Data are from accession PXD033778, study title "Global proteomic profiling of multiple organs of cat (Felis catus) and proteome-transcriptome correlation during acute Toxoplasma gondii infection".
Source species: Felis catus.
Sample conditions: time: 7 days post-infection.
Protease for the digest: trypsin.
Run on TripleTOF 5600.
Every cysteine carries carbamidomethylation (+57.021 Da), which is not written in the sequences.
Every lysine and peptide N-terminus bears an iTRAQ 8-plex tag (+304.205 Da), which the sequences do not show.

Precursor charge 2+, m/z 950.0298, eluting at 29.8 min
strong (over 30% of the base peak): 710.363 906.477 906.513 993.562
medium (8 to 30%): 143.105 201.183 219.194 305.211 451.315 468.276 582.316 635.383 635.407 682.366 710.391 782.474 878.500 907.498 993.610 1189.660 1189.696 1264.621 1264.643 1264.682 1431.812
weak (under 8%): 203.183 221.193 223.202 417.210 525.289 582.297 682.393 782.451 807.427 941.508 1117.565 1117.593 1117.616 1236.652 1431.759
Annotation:
305.211: whole tag
451.315: y1
468.276: b1
525.289: b2
582.316: b3
635.407: y3
710.391: b4
782.474: y4
807.427: b5
878.500: y5-H2O
906.513: b6
941.508: precursor-NH3++
993.562: y6
1117.593: b8
1189.696: y8
1264.643: b9
1431.812: y11
Best match: YGGQPVPNFPSK - near certain, 99%
Mods: only the fixed ones | Molecular formula: C74[13C]14H135N21[15N]2O23 | Calculated mass: 1898.0512 Da | Matched intensity: 54% | Bonds covered: 9 of 11 | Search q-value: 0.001 | Measured neutral mass: 1898.045 Da | Order taken from the database: P7-N8, P10-S11